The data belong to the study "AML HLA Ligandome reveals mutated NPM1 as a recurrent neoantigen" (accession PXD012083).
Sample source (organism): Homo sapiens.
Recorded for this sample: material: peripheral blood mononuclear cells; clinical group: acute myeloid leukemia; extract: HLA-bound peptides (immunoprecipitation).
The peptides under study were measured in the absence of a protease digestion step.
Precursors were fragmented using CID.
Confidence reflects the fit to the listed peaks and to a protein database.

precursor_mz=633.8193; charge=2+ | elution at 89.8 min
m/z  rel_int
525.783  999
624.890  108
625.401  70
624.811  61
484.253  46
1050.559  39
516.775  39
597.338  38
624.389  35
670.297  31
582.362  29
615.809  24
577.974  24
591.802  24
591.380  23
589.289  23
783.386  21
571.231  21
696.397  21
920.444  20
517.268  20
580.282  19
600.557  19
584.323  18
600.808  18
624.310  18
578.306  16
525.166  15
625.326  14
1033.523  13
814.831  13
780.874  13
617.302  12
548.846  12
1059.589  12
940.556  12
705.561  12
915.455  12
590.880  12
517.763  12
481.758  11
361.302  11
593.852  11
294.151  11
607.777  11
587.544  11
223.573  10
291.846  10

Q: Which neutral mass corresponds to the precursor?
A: 1265.624 Da; that is (m/z − 1.00728) times 2.

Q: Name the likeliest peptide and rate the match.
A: SEPQEVLHIGSA
Certainty: near certain, 99%

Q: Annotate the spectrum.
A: 484.253 (y5); 597.338 (y6); 696.397 (y7); 1050.559 (y10); 525.783 (y10^2); 571.231 (b5); 670.297 (b6); 783.386 (b7); 920.444 (b8); 1033.523 (b9); 517.268 (b9^2); 589.289 (b11^2); 516.775 (y10-H2O^2); 580.282 (b11-H2O^2); 624.811 (precursor-H2O^2)